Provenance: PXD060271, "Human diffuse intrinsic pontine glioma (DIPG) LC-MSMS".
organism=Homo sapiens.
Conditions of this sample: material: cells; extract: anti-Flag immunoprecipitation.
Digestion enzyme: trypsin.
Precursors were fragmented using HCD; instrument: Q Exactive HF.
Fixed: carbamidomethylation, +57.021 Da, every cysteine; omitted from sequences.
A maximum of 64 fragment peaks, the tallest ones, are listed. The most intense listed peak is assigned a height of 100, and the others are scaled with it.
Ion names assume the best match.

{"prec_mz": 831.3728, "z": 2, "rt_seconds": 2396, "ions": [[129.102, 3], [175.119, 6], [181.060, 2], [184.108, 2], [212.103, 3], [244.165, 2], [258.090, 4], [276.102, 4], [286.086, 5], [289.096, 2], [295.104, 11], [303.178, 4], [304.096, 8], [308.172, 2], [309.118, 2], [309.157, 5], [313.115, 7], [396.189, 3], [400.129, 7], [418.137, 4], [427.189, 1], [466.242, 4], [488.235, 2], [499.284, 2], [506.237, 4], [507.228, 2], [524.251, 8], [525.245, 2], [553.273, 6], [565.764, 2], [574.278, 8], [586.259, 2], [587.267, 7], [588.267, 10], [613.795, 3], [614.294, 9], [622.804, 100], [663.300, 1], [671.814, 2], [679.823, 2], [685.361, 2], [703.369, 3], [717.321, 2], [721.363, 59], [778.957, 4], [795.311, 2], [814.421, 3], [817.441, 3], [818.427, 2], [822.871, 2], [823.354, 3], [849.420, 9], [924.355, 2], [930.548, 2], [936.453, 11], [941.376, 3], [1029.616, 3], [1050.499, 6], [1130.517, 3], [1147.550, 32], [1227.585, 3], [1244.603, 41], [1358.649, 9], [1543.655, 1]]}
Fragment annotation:
| m/z | ion |
|---|---|
| 175.119 | y1 +R |
| 303.178 | y2 +Q |
| 466.242 | y3 +Y |
| 553.273 | y4 +S |
| 721.363 | y6 +PA |
| 849.420 | y7 +Q |
| 936.453 | y8 +S |
| 1050.499 | y9 +N |
| 1147.550 | y10 +P |
| 574.278 | y10++ |
| 1244.603 | y11 +P |
| 622.804 | y11++ |
| 1358.649 | y12 +N |
| 679.823 | y12++ |
| 304.096 | b2 +E[Methyl]C |
| 418.137 | b3 +N |
| 941.376 | b8 |
| 1130.517 | y10-NH3 |
| 565.764 | y10-NH3++ |
| 1227.585 | y11-NH3 |
| 613.795 | y11-H2O++ |
| 614.294 | y11-NH3++ |
| 286.086 | b2-H2O |
| 400.129 | b3-H2O |
| 795.311 | b7-H2O |
| 924.355 | b8-NH3 |
| 276.102 | a2 |
| 184.108 | int NP-CO |
| 212.103 | int NP |
| 309.157 | int NPP |
| 396.189 | int PPNS |
Proposed sequence: E[Methyl]CNPPNSQPASYQR (very likely)
Molecular formula: C68H104N22O25S
Calculated mass: 1660.7264 Da
Taxon: Homo sapiens
Residues the ladder does not order: E1-C2, P9-A10